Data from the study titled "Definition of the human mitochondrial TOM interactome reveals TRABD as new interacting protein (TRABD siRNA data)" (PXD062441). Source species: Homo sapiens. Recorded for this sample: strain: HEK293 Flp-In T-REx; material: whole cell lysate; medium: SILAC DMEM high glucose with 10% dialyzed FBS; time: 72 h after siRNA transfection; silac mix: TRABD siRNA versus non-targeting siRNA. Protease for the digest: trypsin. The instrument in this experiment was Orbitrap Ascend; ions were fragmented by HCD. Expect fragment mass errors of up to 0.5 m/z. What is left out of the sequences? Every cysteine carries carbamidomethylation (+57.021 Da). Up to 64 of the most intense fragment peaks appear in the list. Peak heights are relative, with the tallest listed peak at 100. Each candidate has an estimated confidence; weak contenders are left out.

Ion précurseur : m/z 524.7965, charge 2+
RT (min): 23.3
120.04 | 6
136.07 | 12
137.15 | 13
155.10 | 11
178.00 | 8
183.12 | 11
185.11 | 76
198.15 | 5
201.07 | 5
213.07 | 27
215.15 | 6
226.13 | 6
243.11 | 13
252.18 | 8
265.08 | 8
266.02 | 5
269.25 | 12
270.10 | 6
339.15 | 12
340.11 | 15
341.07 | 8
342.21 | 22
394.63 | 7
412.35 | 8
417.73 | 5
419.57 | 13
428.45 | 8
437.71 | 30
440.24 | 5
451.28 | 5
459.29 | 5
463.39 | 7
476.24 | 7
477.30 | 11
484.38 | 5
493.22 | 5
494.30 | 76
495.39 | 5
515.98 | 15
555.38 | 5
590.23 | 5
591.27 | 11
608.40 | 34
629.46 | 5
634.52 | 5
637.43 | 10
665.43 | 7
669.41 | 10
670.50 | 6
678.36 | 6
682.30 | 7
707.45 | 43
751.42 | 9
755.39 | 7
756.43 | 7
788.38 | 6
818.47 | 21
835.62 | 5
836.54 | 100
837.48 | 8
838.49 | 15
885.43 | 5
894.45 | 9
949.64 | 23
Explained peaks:
- y(1)-H2O, 137.15
- y(1), 155.10
- a(2), 185.11
- b(2), 213.07
- y(2)-NH3, 252.18
- y(2), 269.25
- b(3), 342.21
- y(4)-NH3, 477.30
- y(4), 494.30
- y(4) M+1, 495.39
- precursor-H2O 2+, 515.98
- b(5), 555.38
- y(5)-NH3, 591.27
- y(5), 608.40
- b(6)-H2O, 634.52
- y(6), 707.45
- y(7)-H2O, 818.47
- y(7), 836.54
- y(7) M+1, 837.48
- b(8), 894.45
- y(8), 949.64
Peptide: VLEVNPQNK[Label:13C(6)15N(2)]
Match confidence: 0.99
Formula: C39[13C]6H77N11[15N]2O15; Calculated monoisotopic mass: 1047.5804 Da; Precursor error: -1.9 ppm; Matched intensity: 61%; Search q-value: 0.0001; From protein: Peptidyl-prolyl cis-trans isomerase FKBP5 (FKBP5, Q13451); Location: 377-385; Neutral mass: 1047.578 Da